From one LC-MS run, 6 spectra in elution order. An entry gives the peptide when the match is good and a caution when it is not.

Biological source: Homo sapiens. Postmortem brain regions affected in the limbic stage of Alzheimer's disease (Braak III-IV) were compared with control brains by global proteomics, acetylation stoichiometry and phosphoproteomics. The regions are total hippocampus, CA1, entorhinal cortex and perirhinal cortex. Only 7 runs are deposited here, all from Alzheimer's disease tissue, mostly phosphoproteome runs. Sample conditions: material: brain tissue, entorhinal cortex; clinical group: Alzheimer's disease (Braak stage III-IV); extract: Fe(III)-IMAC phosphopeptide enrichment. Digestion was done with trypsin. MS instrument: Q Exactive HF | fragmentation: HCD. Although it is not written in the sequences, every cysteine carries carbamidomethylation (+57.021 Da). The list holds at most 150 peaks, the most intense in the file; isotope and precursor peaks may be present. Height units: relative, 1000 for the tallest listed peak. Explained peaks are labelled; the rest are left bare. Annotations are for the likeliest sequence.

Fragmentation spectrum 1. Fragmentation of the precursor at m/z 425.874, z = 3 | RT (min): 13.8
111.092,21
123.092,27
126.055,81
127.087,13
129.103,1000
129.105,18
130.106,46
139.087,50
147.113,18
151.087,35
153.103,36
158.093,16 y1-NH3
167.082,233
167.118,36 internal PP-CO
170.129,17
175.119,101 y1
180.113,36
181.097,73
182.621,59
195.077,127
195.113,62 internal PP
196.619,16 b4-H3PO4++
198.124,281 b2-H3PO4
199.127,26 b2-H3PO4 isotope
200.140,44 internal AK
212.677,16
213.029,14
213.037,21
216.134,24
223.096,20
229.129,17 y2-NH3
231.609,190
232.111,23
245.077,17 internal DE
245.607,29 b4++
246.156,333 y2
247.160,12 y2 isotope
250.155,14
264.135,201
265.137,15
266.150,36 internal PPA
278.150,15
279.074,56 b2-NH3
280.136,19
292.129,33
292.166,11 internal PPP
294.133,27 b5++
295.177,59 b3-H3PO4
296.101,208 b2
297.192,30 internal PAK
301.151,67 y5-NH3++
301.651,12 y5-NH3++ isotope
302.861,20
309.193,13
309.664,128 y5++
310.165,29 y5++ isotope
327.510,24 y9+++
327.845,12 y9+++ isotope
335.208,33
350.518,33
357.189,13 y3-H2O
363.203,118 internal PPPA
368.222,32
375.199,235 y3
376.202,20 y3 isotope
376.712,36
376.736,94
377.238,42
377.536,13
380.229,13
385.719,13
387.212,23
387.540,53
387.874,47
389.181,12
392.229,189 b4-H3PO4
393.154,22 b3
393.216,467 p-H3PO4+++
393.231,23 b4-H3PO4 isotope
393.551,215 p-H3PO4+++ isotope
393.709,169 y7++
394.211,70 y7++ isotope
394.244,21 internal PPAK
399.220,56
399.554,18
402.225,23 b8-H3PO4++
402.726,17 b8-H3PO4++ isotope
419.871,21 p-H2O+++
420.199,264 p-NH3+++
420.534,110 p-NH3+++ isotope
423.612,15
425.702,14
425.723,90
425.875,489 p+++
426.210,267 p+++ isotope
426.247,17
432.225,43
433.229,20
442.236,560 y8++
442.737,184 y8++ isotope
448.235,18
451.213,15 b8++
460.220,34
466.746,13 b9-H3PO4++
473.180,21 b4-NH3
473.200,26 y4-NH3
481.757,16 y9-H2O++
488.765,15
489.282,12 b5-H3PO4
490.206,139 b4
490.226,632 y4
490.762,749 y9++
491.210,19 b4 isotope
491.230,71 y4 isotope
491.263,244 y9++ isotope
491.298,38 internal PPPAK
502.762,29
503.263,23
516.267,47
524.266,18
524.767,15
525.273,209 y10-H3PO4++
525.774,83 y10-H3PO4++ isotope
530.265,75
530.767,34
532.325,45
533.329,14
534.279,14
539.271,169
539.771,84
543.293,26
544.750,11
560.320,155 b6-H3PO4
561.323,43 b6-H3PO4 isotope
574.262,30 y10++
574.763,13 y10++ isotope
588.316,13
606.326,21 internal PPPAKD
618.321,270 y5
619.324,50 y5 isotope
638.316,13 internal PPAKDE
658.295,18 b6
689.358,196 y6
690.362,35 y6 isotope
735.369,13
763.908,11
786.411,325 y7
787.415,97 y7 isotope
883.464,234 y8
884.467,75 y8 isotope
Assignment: KS[Phospho]PPPAKDEAR
Assignment confidence: 0.99
Also possible: none close

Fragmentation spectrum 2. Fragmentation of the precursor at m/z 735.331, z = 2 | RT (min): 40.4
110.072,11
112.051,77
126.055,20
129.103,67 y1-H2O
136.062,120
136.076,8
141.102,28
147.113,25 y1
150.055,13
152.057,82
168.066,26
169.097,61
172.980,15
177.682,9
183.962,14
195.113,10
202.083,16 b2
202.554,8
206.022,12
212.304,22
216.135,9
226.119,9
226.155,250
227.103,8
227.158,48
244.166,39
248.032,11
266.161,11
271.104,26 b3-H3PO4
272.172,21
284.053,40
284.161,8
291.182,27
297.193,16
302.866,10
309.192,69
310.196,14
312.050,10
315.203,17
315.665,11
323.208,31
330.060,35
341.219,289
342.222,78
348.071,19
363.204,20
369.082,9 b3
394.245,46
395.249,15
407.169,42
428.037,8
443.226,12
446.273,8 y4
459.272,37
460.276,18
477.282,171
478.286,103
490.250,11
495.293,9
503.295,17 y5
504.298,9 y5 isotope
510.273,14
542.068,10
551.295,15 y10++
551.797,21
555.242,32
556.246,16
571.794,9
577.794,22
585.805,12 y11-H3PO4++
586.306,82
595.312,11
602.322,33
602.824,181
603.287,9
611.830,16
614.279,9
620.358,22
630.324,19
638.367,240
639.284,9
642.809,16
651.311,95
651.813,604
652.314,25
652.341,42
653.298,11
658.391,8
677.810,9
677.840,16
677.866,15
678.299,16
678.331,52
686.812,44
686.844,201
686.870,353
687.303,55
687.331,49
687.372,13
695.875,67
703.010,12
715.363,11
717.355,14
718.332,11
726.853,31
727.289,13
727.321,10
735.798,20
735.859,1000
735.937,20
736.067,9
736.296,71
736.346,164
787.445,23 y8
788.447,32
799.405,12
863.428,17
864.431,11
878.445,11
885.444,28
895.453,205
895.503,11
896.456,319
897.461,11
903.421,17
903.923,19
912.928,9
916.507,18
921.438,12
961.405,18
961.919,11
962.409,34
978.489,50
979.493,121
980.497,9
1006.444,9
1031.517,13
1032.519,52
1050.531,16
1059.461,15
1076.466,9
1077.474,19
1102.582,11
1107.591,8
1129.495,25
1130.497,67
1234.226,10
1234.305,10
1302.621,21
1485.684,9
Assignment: SNS[Phospho]WQGNLGGNKK
Assignment confidence: 0.75
Also possible: S[Phospho]NSWQGNLGGNKK, 0.15
The peaks do not settle the modification site.

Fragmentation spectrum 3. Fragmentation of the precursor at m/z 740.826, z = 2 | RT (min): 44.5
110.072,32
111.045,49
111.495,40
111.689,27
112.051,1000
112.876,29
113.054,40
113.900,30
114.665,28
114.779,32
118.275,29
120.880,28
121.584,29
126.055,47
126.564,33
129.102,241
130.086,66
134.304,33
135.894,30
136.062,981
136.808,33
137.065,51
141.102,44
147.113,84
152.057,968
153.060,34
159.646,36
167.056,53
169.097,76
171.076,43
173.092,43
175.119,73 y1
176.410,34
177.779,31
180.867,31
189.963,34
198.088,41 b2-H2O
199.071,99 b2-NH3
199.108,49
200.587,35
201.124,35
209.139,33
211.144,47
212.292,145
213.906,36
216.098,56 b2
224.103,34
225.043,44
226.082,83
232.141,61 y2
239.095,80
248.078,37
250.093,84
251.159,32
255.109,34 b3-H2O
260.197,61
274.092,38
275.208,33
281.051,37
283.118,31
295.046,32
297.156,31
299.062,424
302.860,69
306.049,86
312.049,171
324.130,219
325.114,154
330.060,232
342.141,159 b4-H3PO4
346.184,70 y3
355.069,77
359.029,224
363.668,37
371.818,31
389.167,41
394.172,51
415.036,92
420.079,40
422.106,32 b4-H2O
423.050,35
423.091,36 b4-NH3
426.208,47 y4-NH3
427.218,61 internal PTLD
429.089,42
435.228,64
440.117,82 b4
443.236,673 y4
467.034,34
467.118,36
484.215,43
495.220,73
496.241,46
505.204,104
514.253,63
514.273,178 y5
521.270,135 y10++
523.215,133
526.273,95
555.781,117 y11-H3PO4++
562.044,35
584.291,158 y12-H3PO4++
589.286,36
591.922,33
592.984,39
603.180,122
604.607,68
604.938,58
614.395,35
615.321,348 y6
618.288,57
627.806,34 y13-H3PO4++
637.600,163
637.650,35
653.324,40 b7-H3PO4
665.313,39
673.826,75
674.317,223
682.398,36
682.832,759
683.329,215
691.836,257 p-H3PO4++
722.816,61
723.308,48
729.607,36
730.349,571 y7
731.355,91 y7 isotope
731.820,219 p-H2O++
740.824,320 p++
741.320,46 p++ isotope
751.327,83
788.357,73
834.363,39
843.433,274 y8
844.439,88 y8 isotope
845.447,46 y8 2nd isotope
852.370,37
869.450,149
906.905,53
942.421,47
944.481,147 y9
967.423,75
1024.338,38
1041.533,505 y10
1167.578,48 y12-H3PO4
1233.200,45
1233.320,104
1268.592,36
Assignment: QSGS[Phospho]PTLDTAPNGR
Assignment confidence: 0.99
Also possible: none close

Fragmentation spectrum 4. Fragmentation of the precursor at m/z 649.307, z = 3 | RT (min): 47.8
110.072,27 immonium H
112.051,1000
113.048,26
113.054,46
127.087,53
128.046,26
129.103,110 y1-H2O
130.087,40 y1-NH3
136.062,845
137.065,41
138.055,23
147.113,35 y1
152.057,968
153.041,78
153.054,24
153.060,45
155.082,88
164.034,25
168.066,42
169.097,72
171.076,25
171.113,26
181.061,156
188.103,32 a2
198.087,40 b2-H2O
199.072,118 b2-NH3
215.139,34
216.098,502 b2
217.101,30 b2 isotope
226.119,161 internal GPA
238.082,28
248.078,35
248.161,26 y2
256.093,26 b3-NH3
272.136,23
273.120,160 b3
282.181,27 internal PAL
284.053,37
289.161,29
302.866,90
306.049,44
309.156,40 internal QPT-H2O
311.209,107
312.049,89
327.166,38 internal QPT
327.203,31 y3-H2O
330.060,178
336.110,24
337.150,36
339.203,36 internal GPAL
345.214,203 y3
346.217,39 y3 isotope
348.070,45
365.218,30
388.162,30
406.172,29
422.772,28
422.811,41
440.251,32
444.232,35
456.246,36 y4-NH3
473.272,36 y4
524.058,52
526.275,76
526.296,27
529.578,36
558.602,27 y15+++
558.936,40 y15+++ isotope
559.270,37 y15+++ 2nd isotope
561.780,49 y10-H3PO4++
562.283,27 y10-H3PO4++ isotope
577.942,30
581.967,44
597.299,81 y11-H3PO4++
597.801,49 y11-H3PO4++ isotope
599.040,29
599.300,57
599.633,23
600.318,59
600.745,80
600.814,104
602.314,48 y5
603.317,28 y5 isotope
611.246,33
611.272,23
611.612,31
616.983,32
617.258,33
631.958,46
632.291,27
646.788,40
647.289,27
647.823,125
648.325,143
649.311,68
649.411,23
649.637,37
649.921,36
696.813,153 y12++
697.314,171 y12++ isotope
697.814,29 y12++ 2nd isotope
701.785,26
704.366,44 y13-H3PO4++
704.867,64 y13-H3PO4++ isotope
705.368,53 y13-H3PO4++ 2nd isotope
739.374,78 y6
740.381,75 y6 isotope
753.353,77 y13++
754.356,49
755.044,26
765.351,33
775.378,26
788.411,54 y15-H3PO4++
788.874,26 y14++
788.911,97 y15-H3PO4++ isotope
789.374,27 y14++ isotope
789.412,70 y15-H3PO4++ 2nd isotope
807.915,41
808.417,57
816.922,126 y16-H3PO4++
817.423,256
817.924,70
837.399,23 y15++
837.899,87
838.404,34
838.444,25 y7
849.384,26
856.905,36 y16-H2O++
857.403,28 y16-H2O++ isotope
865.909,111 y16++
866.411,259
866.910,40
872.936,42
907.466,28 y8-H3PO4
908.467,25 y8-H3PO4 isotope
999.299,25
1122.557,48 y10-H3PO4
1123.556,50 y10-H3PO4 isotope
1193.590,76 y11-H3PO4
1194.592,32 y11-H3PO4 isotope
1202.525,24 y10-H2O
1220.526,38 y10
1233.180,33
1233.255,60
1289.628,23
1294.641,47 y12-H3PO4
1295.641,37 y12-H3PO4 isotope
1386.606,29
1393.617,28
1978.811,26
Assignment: SQGPALTASQS[Phospho]VHEQPTK
Assignment confidence: 0.75
Also possible: SQGPALTAS[Phospho]QSVHEQPTK, 0.25
The peaks do not settle the modification site.

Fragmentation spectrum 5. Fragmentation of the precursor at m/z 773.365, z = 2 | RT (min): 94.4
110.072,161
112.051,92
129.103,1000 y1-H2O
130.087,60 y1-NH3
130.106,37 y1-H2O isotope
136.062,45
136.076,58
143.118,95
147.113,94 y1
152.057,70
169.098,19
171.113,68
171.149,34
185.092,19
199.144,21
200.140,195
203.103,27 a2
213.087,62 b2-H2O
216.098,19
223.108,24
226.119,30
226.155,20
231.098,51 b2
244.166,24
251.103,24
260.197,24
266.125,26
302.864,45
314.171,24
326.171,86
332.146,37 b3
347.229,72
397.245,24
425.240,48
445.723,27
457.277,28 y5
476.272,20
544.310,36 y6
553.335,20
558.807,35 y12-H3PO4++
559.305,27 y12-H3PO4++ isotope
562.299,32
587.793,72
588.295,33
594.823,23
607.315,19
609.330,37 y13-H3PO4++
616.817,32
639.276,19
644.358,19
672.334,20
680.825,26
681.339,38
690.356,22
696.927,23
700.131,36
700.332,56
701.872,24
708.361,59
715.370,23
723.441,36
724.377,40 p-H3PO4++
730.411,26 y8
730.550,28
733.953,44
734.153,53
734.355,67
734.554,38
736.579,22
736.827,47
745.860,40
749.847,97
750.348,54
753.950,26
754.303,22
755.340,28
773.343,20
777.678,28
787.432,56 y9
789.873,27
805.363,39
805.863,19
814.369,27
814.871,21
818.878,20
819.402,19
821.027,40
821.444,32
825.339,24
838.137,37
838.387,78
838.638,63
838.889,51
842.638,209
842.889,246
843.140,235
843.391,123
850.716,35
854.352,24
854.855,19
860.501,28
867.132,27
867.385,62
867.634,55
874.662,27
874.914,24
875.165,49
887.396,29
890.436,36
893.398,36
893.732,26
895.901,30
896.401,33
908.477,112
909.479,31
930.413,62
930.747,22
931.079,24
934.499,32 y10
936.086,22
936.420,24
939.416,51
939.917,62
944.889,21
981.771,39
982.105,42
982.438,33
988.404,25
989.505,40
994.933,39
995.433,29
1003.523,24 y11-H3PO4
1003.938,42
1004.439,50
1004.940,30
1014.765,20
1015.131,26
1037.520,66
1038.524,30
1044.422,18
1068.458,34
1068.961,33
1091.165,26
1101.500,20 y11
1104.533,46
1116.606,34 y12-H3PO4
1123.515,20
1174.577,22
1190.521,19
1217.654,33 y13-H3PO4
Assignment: TETIS[Phospho]FGSVSPGGVK
Assignment confidence: 0.90
Also possible: none close

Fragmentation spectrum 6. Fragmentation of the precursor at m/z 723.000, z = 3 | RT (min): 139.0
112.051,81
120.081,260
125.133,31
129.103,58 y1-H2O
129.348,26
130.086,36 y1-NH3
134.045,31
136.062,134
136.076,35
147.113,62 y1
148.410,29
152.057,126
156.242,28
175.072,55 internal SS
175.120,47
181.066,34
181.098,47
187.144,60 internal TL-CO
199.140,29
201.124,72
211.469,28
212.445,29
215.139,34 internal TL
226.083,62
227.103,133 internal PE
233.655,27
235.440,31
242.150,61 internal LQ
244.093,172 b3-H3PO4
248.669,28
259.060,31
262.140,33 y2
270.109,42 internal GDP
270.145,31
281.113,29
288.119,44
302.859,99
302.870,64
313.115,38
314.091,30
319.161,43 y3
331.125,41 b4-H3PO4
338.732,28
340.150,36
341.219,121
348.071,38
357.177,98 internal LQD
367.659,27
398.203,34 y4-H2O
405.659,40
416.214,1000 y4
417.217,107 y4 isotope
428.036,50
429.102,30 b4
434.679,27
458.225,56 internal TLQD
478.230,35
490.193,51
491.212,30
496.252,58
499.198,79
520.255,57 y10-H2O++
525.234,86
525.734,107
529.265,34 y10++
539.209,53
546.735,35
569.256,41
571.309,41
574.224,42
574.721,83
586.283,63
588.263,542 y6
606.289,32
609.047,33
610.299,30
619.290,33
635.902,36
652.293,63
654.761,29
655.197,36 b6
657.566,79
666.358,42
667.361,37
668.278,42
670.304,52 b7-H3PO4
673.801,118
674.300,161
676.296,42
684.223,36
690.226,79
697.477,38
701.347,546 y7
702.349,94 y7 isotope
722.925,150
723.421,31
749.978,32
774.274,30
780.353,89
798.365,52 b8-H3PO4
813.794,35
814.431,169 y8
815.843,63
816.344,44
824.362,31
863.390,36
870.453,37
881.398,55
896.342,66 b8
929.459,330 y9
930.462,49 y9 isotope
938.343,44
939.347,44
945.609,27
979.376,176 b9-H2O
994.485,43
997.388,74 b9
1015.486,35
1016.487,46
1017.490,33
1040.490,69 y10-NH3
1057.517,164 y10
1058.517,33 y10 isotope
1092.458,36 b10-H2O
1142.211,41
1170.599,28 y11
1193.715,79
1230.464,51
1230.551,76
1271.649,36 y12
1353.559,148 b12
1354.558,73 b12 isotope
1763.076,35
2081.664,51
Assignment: S[Phospho]SSSPELQTLQDILGDPGDK
Assignment confidence: 0.35
Also possible: SSSS[Phospho]PELQTLQDILGDPGDK, 0.35; SSS[Phospho]SPELQTLQDILGDPGDK, 0.20
The peaks do not settle the modification site.